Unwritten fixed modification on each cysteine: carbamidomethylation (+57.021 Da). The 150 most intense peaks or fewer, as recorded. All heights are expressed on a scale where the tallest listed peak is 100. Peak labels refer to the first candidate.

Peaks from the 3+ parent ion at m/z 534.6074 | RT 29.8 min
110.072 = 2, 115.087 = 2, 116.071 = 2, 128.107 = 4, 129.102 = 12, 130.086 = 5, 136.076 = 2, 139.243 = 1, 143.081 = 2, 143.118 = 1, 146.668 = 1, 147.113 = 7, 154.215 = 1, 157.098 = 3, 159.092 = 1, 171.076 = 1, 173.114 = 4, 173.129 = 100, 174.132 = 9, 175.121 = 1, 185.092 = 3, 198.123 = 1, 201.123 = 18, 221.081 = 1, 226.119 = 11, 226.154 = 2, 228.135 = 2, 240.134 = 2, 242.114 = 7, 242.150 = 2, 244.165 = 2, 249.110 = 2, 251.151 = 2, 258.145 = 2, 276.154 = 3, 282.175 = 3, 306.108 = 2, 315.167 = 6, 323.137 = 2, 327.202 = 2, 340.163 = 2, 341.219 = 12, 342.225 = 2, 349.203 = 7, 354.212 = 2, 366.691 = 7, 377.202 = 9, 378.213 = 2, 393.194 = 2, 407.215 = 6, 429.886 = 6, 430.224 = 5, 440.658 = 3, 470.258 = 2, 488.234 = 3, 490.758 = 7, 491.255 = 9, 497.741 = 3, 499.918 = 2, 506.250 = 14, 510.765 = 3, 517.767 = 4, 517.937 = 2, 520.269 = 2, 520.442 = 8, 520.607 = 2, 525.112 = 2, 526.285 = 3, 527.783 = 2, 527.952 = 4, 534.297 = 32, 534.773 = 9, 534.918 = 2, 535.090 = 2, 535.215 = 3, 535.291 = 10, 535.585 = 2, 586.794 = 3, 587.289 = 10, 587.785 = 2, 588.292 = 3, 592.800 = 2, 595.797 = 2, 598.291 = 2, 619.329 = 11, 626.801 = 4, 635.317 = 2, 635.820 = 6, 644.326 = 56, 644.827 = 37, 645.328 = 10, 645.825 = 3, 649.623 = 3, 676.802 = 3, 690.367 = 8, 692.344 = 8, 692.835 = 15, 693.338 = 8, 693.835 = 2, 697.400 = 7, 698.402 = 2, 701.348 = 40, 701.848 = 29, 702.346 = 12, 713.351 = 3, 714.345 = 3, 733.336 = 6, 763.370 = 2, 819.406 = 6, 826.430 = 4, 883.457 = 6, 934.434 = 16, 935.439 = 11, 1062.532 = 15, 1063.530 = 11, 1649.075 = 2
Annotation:
- 147.113: y1
- 276.154: y2
- 377.202: y3
- 506.250: y4
- 619.329: y5
- 690.367: y6
- 819.406: y7
- 934.434: y8
- 1062.532: y9
- 595.797: y10(2+)
- 644.326: y11(2+)
- 429.886: y11(3+)
- 701.348: y12(2+)
- 201.123: b2
- 315.167: b3
- 129.102: y1-18
- 130.086: y1-17
- 258.145: y2-18
- 488.234: y4-18
- 586.794: y10-18(2+)
- 587.289: y10-17(2+)
- 635.317: y11-18(2+)
- 635.820: y11-17(2+)
- 692.344: y12-18(2+)
- 692.835: y12-17(2+)
- 173.129: a2
- 198.123: internal PQ-28
- 226.119: internal PQ
- 228.135: internal IN
- 340.163: internal NPQ
- 354.212: internal PQK
- 174.132: a2 isotope
- 430.224: y11(3+) isotope
- 587.785: y10-17(2+) isotope
- 588.292: y10-17(2+) 2nd isotope
- 644.827: y11(2+) isotope
- 645.328: y11(2+) 2nd isotope
- 645.825: y11(2+) 3rd isotope
- 693.338: y12-17(2+) isotope
- 693.835: y12-17(2+) 2nd isotope
- 701.848: y12(2+) isotope
- 702.346: y12(2+) 2nd isotope
- 935.439: y8 isotope
- 1063.530: y9 isotope
Peptide call: SINPQKDEALETEK
Confidence: 99%
Mods: none; Elemental formula: C67H112N18O27; Error: +3.7 ppm; Matched intensity: 67%; Cleavages seen: 12 of 13; From protein: Beta-centractin (ACTR1B, P42025); Protein positions: 225-238; Precursor neutral mass: 1600.800 Da

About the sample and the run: The sample is from Homo sapiens. Fragmentation = HCD.